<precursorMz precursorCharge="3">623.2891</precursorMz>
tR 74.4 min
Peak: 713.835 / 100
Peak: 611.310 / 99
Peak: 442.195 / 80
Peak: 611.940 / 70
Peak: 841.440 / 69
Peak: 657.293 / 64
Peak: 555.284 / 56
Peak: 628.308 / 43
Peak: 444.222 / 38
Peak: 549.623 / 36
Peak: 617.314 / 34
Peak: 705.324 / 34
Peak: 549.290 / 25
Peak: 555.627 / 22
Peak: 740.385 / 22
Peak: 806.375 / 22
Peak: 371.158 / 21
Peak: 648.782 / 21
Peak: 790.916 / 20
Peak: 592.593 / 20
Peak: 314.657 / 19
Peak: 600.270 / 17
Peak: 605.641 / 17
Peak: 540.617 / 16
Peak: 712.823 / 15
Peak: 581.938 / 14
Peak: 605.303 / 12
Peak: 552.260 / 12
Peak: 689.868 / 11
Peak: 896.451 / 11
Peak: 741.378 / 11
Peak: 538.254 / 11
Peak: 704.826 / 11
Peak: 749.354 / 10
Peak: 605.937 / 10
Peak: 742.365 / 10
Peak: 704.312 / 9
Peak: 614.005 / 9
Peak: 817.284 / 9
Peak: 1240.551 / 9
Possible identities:
1. [Formyl]-VENALNNLDDNPSPGDR: 80%
Measured neutral mass: 1866.845 Da
Marked peaks:
| m/z | ion |
|---|---|
| 314.657 | y6^2+ |
| 371.158 | b3 |
| 442.195 | b4 |
| 444.222 | y4 |
| 538.254 | b5-NH3 |
| 555.284 | b5 |
| 600.270 | y11^2+ |
| 628.308 | y6 |
| 648.782 | y12-NH3^2+ |
| 657.293 | y12^2+ |
| 704.826 | y13-H2O^2+ |
| 705.324 | y13-NH3^2+ |
| 713.835 | y13^2+ |
| 749.354 | y14^2+ |
| 806.375 | y15^2+ |
| 896.451 | b8 |
| 1240.551 | b11 |

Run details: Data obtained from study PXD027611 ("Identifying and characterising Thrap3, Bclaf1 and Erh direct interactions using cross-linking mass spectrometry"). Material from Mus musculus was analysed. Sample details: strain: mouse embryonic stem cells; material: nuclear extract; treatment: DSSO cross-linking; extract: anti-ARID1A immunoprecipitation, high-pH reversed-phase fractionated. The protein sample was treated with trypsin for digestion. Fragment spectra were generated by CID and measured on Orbitrap Fusion Lumos.